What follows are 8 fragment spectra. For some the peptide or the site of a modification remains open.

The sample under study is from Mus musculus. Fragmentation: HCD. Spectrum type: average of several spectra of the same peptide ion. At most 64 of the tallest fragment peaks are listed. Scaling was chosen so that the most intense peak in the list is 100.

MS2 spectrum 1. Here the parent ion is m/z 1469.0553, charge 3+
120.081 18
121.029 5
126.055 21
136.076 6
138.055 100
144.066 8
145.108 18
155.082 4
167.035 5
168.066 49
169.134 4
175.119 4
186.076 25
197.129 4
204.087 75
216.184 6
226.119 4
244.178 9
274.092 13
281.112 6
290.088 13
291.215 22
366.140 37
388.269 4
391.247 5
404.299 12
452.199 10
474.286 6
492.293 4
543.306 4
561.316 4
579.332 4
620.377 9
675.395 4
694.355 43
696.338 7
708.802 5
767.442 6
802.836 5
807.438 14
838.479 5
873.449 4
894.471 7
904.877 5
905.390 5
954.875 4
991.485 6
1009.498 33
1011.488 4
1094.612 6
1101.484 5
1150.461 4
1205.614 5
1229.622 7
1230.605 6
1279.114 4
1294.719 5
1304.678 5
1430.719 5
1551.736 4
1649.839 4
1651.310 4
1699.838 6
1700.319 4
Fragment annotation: 291.22 [y1 +K(+144.10)], 404.30 [y2 +L], 620.38 [y4 +SE], 767.44 [y5 +F], 838.48 [y6 +A], 1294.72 [y10], 244.18 [b1 +(+144.10)-V], 391.25 [b2 +F], 492.29 [b3 +T], 579.33 [b4 +S], 694.36 [b5 +D], 807.44 [b6 +I], 894.47 [b7 +S], 1009.50 [b8 +D], 1205.61 [b10 +PV], 1304.68 [b11 +V], 1229.62 [y22-H3PO4++], 1649.84 [y31-H3PO4++], 474.29 [b3-H2O], 561.32 [b4-H2O], 991.49 [b8-H2O], 216.18 [a1], 226.12 [int(APG)], 120.08 [Imm-F], 145.11 [cleaved tag]
Leading candidate: (+144.10)-VFTSDISDPVVASTSQAPGMNLSHSASS(+79.97)LSLQQAFSELK(+144.10)
Probability correct: 20%
Other candidates: (+144.10)-VFTSDISDPVVASTSQAPGMNLSHSAS(+79.97)SLSLQQAFSELK(+144.10) (confidence 20%); (+144.10)-VFTSDISDPVVASTSQAPGMNLSHS(+79.97)ASSLSLQQAFSELK(+144.10) (confidence 20%); (+144.10)-VFTSDISDPVVASTSQAPGMNLS(+79.97)HSASSLSLQQAFSELK(+144.10) (confidence 15%)
The doubt is over which residue is modified.

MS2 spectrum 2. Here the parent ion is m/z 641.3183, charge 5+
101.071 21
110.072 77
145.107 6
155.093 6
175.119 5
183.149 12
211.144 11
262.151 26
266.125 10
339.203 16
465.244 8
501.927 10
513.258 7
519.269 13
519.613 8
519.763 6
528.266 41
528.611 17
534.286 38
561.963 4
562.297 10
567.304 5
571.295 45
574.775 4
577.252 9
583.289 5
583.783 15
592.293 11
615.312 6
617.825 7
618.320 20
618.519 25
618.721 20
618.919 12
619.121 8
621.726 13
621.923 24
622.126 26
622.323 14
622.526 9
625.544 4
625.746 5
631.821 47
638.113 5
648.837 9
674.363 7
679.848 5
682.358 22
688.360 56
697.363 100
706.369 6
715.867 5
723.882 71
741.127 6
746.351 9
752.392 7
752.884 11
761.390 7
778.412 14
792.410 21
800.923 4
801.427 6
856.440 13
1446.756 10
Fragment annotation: 175.12 [y1 +R], 262.15 [y2 +S], 577.25 [y10++], 746.35 [y13++ +PLQ], 752.39 [b5], 567.30 [b9++], 631.82 [b10++ +E], 688.36 [b11++ +I], 1446.76 [b12 +A], 723.88 [b12++], 792.41 [b13++ +H], 528.61 [b13+++], 856.44 [b14++ +Q], 571.30 [b14+++], 801.43 [b21+++], 528.27 [y10-H3PO4++], 592.29 [y11-H3PO4++], 648.84 [y12-H3PO4++], 697.36 [y13-H3PO4++], 761.39 [y14-H3PO4++], 679.85 [b11-NH3++], 621.73 [precursor-H3PO4^5], 183.15 [int(PL-CO)], 211.14 [int(PL)], 266.13 [int(HQ)], 339.20 [int(QPL)], 101.07 [Imm-Q], 110.07 [Imm-H], 145.11 [cleaved tag], 621.92 [precursor-H3PO4^5 iso1], 622.13 [precursor-H3PO4^5 iso2], 622.32 [precursor-H3PO4^5 iso3]
Leading candidate: (+144.10)-QGHREPVQGEIAHQPLQPTGPSS(+79.97)RESR
Probability correct: 40%
Other candidates: (+144.10)-QGHREPVQGEIAHQPLQPTGPS(+79.97)SRESR (confidence 40%); (+144.10)-QGHREPVQGEIAHQPLQPT(+79.97)GPSSRESR (confidence 15%); (+144.10)-QGHREPVQGEIAHQPLQPTGPSSRES(+79.97)R (confidence 5%)
The doubt is over which residue is modified.

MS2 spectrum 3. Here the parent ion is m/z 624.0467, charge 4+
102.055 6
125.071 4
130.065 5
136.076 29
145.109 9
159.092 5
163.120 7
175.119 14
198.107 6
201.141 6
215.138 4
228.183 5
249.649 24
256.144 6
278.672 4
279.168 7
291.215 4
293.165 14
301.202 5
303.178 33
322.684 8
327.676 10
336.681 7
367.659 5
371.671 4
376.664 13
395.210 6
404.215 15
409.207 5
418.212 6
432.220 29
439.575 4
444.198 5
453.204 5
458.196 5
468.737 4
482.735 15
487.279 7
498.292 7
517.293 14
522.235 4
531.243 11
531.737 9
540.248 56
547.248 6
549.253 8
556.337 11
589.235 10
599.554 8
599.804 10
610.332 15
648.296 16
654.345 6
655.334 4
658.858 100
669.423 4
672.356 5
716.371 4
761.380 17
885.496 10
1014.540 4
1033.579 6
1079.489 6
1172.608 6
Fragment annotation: 175.12 [y1 +R], 303.18 [y2 +Q], 432.22 [y3 +E], 547.25 [y4 +D], 648.30 [y5 +T], 761.38 [y6 +I], 1033.58 [y7 +K(+144.10)], 517.29 [y7++], 610.33 [y8++ +W], 658.86 [y9++ +P], 439.58 [y9+++], 716.37 [y10++ +D], 215.14 [b2++ +(+144.10)-RQ], 589.24 [b8++], 498.29 [b3-H3PO4], 249.65 [b3-H3PO4++], 293.17 [b4-H3PO4++], 672.36 [b5-H3PO4], 336.68 [b5-H3PO4++], 376.66 [b5-H2O++], 418.21 [b6-H3PO4++], 458.20 [b6-H2O++], 482.74 [b7-H3PO4++], 1079.49 [b8-H3PO4], 540.25 [b8-H3PO4++], 599.55 [precursor-H3PO4++++], 556.34 [int(PWK(+144.10))], 669.42 [int(PWK(+144.10)I)], 885.50 [int(PWK(+144.10)ITD)], 102.06 [Imm-E], 136.08 [Imm-Y], 159.09 [Imm-W], 145.11 [cleaved tag], 599.80 [precursor-H3PO4++++ iso1]
Leading candidate: (+144.10)-RQS(+79.97)SSYEDPWK(+144.10)ITDEQR
Probability correct: 90%
Other candidates: (+144.10)-RQSS(+79.97)SYEDPWK(+144.10)ITDEQR (confidence 5%)
The doubt is over which residue is modified.
Monoisotopic mass: 2492.1577 Da; Intensity explained: 74%; Protein match: RalBP1-associated Eps domain-containing protein 1 (Reps1, O54916)

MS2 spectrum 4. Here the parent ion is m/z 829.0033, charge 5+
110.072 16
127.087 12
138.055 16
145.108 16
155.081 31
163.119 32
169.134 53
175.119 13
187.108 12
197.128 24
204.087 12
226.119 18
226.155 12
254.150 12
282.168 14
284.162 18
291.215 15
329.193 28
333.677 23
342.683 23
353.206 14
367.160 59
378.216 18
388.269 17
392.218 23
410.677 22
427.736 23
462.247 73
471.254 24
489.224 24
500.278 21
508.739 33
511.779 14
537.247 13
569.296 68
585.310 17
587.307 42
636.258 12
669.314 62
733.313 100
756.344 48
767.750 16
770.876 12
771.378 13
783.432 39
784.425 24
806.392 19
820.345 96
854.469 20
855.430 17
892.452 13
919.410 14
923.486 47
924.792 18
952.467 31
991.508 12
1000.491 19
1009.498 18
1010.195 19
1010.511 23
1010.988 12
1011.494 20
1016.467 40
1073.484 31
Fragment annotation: 175.12 [y1 +R], 329.19 [y3 +PG], 489.22 [y4 +C(+57.02)], 636.26 [y5 +M(+15.99)], 733.31 [y6 +P], 367.16 [y6++], 820.35 [y7 +S], 410.68 [y7++], 919.41 [y8 +V], 1016.47 [y9 +P], 508.74 [y9++], 1073.48 [y10 +G], 537.25 [y10++], 282.17 [b1 +(+144.10)-H], 353.21 [b2 +A], 500.28 [b3 +F], 587.31 [b4 +S], 342.68 [b5++ +P], 783.43 [b6 +V], 392.22 [b6++], 854.47 [b7 +A], 427.74 [b7++], 471.25 [b8++ +S], 585.31 [b10++ +VE], 924.79 [b24+++], 669.31 [y6-CH4SO], 756.34 [y7-CH4SO], 952.47 [y9-CH4SO], 1009.50 [y10-CH4SO], 569.30 [b4-H2O], 333.68 [b5-H2O++], 923.49 [b8-H2O], 462.25 [b8-H2O++], 511.78 [b9-H2O++], 1010.99 [b19-H3PO4++], 127.09 [int(PG-CO)], 155.08 [int(PG)], 169.13 [int(PV-CO)], 187.11 [int(SV)], 197.13 [int(PV)], 226.12 [int(QP)], 254.15 [int(GPV)], 284.16 [int(SPV)], 110.07 [Imm-H], 145.11 [cleaved tag], 784.43 [b6 iso1], 1011.49 [b19-H3PO4++ iso1]
Leading candidate: (+144.10)-HAFSPVASVESASGETLHS(+79.97)PK(+144.10)VGQPGAAGPVSPM(+15.99)C(+57.02)PGR
Probability correct: 40%
Other candidates: (+144.10)-HAFSPVASVES(+79.97)ASGETLHSPK(+144.10)VGQPGAAGPVSPM(+15.99)C(+57.02)PGR (confidence 15%); (+144.10)-HAFSPVASVESAS(+79.97)GETLHSPK(+144.10)VGQPGAAGPVSPM(+15.99)C(+57.02)PGR (confidence 15%); (+144.10)-HAFSPVAS(+79.97)VESASGETLHSPK(+144.10)VGQPGAAGPVSPM(+15.99)C(+57.02)PGR (confidence 15%)
The doubt is over which residue is modified.
Protein match: Alpha-2-HS-glycoprotein (Ahsg, P29699)

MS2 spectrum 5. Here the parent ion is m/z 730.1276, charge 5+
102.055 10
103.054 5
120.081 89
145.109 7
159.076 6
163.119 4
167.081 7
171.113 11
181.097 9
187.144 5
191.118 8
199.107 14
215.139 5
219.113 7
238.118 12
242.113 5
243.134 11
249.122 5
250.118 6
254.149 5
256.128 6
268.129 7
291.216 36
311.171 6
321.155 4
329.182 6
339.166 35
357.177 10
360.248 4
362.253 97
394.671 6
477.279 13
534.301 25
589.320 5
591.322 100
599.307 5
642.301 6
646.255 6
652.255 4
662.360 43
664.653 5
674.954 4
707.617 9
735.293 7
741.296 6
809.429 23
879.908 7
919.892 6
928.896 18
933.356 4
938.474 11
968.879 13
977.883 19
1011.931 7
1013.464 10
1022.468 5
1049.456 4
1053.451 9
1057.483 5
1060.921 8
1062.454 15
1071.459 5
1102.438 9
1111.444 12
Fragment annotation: 291.22 [y1 +K(+144.10)], 362.25 [y2 +A], 477.28 [y3 +D], 534.30 [y4 +G], 591.32 [y5 +G], 662.36 [y6 +A], 809.43 [y7 +F], 938.47 [y8 +E], 977.88 [b14++], 652.26 [b14+++], 254.15 [b3-H3PO4++], 311.17 [b4-H3PO4++], 394.67 [b5-H3PO4++], 933.36 [b13-H2O++], 928.90 [b14-H3PO4++], 968.88 [b14-H2O++], 1060.92 [b16-H2O++], 1071.46 [b17-H3PO4++], 1111.44 [b17-H2O++], 159.08 [int(SA)], 171.11 [int(TP-CO)], 181.10 [int(TP-H2O)], 187.14 [int(TL-CO)], 191.12 [int(FA-CO)], 199.11 [int(TP)], 215.14 [int(TL)], 219.11 [int(FA)], 238.12 [int(SAP-H2O)], 243.13 [int(LE)], 256.13 [int(SAP)], 357.18 [int(APST)], 599.31 [int(PTGTLE)], 102.06 [Imm-E], 120.08 [Imm-F], 145.11 [cleaved tag]
Leading candidate: (+144.10)-HRS(+79.97)NS(+79.97)FSDEREFSAPSTPTGTLEFAGGDAK(+144.10)
Probability correct: 60%
Other candidates: (+144.10)-HRS(+79.97)NSFSDEREFS(+79.97)APSTPTGTLEFAGGDAK(+144.10) (confidence 10%); (+144.10)-HRS(+79.97)NSFS(+79.97)DEREFSAPSTPTGTLEFAGGDAK(+144.10) (confidence 10%)
The doubt is over which residue is modified.

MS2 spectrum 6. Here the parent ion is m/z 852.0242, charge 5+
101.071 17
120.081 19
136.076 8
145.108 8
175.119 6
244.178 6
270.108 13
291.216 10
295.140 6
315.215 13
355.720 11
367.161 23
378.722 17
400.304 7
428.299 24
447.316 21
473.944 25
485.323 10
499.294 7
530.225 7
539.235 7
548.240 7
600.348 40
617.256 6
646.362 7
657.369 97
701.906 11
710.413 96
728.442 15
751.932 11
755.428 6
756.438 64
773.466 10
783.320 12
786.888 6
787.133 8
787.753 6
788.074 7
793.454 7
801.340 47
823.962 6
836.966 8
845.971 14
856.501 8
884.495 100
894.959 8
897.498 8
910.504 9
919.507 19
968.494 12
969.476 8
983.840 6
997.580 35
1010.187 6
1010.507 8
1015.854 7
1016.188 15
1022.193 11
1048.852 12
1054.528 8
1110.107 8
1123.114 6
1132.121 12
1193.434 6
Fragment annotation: 291.22 [y1 +K(+144.10)], 447.32 [y2 +R], 710.41 [y11++], 473.94 [y11+++], 894.96 [y14++ +STT(+79.97)], 968.49 [y15++ +F], 244.18 [b1 +(+144.10)-V], 315.22 [b2 +A], 428.30 [b3 +L], 485.32 [b4 +G], 600.35 [b5 +D], 657.37 [b6 +G], 756.44 [b7 +V], 884.50 [b8 +Q], 997.58 [b9 +L], 701.91 [y11-NH3++], 751.93 [y12-H3PO4++], 845.97 [y14-H3PO4++], 919.51 [y15-H3PO4++], 1132.12 [y20-H3PO4++], 400.30 [a3], 728.44 [a7], 856.50 [a8], 270.11 [int(PGD)], 367.16 [int(PPGD)], 530.23 [int(PPGDY)], 617.26 [int(PPGDYS)], 101.07 [Imm-Q], 120.08 [Imm-F], 136.08 [Imm-Y], 145.11 [cleaved tag]
Leading candidate: (+144.10)-VALGDGVQLPPGDYSTT(+79.97)PGGTLFSTT(+79.97)PGGTRIIYDRK(+144.10)
Probability correct: 45%
Other candidates: (+144.10)-VALGDGVQLPPGDYS(+79.97)TTPGGTLFSTT(+79.97)PGGTRIIYDRK(+144.10) (confidence 20%); (+144.10)-VALGDGVQLPPGDYST(+79.97)TPGGTLFSTT(+79.97)PGGTRIIYDRK(+144.10) (confidence 5%); (+144.10)-VALGDGVQLPPGDY(+79.97)STTPGGTLFSTT(+79.97)PGGTRIIYDRK(+144.10) (confidence 5%)
The doubt is over which residue is modified.

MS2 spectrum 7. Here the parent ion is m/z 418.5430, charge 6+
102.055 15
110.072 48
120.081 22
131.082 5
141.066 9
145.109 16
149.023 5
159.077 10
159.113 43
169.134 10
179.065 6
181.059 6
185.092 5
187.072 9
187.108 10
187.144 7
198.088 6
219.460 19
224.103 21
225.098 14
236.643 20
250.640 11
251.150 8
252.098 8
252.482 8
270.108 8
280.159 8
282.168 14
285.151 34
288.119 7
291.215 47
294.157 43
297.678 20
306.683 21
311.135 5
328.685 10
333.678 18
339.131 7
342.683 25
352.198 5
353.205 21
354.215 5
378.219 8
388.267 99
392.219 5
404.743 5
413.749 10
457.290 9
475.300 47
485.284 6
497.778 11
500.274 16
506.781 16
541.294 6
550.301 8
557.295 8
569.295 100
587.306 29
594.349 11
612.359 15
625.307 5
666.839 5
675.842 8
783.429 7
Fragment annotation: 291.22 [y1 +K(+144.10)], 388.27 [y2 +P], 475.30 [y3 +S], 612.36 [y4 +H], 306.68 [y4++], 413.75 [y6++ +TL], 506.78 [y8++ +GE], 550.30 [y9++ +S], 282.17 [b1 +(+144.10)-H], 353.21 [b2 +A], 500.27 [b3 +F], 250.64 [b3++], 587.31 [b4 +S], 294.16 [b4++], 342.68 [b5++ +P], 783.43 [b6 +V], 392.22 [b6++], 457.29 [y3-H2O], 594.35 [y4-H2O], 297.68 [y4-H2O++], 404.74 [y6-H2O++], 497.78 [y8-H2O++], 541.29 [y9-H2O++], 569.30 [b4-H2O], 285.15 [b4-H2O++], 333.68 [b5-H2O++], 131.08 [int(SA-CO)], 141.07 [int(SA-H2O)], 159.08 [int(SA)], 185.09 [int(SP)], 187.07 [int(GE)], 225.10 [int(HS)], 251.15 [int(LH)], 270.11 [int(ESA-H2O)], 288.12 [int(ESA)], 352.20 [int(TLH)], 102.06 [Imm-E], 110.07 [Imm-H], 120.08 [Imm-F], 145.11 [cleaved tag], 354.22 [b2 iso1]
Leading candidate: (+144.10)-HAFSPVAS(+79.97)VESASGETLHSPK(+144.10)
Probability correct: 50%
Other candidates: (+144.10)-HAFSPVASVES(+79.97)ASGETLHSPK(+144.10) (confidence 20%); (+144.10)-HAFSPVASVESAS(+79.97)GETLHSPK(+144.10) (confidence 15%); (+144.10)-HAFSPVASVESASGET(+79.97)LHSPK(+144.10) (confidence 5%)
The doubt is over which residue is modified.
Protein match: Alpha-2-HS-glycoprotein (Ahsg, P29699)

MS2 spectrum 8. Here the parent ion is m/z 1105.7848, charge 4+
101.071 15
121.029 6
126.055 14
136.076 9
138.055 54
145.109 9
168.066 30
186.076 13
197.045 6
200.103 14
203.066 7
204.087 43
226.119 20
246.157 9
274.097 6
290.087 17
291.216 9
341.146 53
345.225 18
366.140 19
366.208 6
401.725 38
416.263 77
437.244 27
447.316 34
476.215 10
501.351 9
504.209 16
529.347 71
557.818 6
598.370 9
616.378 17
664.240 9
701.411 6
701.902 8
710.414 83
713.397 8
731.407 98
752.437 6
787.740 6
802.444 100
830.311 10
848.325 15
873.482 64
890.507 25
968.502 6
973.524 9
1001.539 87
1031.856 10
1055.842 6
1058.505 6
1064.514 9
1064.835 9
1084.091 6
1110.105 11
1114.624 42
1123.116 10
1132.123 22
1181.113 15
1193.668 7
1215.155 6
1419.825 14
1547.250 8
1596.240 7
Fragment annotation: 291.22 [y1 +K(+144.10)], 447.32 [y2 +R], 1419.83 [y11], 710.41 [y11++], 968.50 [y15++], 1181.11 [y20++], 787.74 [y20+++], 246.16 [b1 +(+144.10)-T], 345.23 [b2 +V], 416.26 [b3 +A], 529.35 [b4 +I], 616.38 [b5 +S], 731.41 [b6 +D], 802.44 [b7 +A], 873.48 [b8 +A], 1001.54 [b9 +Q], 1114.62 [b10 +L], 701.41 [y11-H2O++], 701.90 [y11-NH3++], 1132.12 [y20-H3PO4++], 598.37 [b5-H2O], 713.40 [b6-H2O], 1193.67 [b11-H2O], 501.35 [a4], 200.10 [int(AQ)], 203.07 [int(SD)], 226.12 [int(PQ)], 341.15 [int(PQD)], 504.21 [int(PQDY)], 664.24 [int(PQDYC(+57.02))], 101.07 [Imm-Q], 136.08 [Imm-Y], 145.11 [cleaved tag]
Leading candidate: (+144.10)-TVAISDAAQLPQDYC(+57.02)TT(+79.97)PGGTLFSTT(+79.97)PGGTRIIYDRK(+144.10)
Probability correct: 45%
Other candidates: (+144.10)-TVAISDAAQLPQDYC(+57.02)TT(+79.97)PGGTLFS(+79.97)TTPGGTRIIYDRK(+144.10) (confidence 15%); (+144.10)-TVAISDAAQLPQDYC(+57.02)TT(+79.97)PGGTLFST(+79.97)TPGGTRIIYDRK(+144.10) (confidence 5%); (+144.10)-TVAISDAAQLPQDYC(+57.02)T(+79.97)TPGGTLFSTT(+79.97)PGGTRIIYDRK(+144.10) (confidence 5%)
The doubt is over which residue is modified.